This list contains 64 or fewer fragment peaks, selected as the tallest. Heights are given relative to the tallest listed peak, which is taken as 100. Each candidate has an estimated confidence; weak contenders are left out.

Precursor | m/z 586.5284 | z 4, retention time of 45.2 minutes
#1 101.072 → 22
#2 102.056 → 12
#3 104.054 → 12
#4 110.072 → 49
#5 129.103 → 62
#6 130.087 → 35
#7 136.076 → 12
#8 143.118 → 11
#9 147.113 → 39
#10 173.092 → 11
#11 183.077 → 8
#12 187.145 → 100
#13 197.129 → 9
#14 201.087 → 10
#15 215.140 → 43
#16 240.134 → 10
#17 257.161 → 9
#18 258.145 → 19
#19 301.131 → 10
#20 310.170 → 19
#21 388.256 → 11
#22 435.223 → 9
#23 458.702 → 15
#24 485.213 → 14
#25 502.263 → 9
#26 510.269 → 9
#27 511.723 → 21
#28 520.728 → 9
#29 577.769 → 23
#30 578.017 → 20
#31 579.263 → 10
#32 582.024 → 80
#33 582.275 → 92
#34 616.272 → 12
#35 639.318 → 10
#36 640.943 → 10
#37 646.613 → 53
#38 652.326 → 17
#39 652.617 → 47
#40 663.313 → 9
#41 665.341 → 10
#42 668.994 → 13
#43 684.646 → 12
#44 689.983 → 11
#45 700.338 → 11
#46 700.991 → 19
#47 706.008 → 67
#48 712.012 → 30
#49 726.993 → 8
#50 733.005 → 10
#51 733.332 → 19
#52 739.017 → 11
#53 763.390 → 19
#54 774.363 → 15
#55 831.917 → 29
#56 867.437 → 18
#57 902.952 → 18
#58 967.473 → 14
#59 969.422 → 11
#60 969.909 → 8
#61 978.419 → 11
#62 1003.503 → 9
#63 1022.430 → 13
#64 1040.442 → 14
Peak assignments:
147.113: y1
388.256: y3
502.263: y8²⁺
652.326: y10²⁺
435.223: y10³⁺
774.363: y12²⁺
700.991: y16³⁺
665.341: b5
1040.442: b8
520.728: b8²⁺
978.419: b15²⁺
652.617: b15³⁺
733.005: b17³⁺
129.103: y1-H2O
130.087: y1-NH3
257.161: y2-H2O
258.145: y2-NH3
510.269: b4-H2O
1022.430: b8-H2O
511.723: b8-H2O²⁺
969.422: b15-H2O²⁺
969.909: b15-NH3²⁺
102.056: a1
215.140: a2
582.024: prec-H2O⁴⁺
582.275: prec-NH3⁴⁺
301.131: internal-YH
101.072: Q immonium
104.054: M immonium
110.072: H immonium
136.076: Y immonium
Sequence: ELERHMEDYHTDRQDIQK (strong)
Elemental formula: C97H151N31O35S
Calculated monoisotopic mass: 2342.0710 Da
Error: +5.8 ppm
Bond coverage: 7 of 17
Stretches of unproven order: E1-L2, E3-H5, E7-D8, Y9-H10, T11-D15, I16-Q17

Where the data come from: The sample analysed here came from Homo sapiens. Experimental condition: method: Q Exactive, LC-MS/MS. Proteins were proteolysed with trypsin. The peptide ions were fragmented by HCD.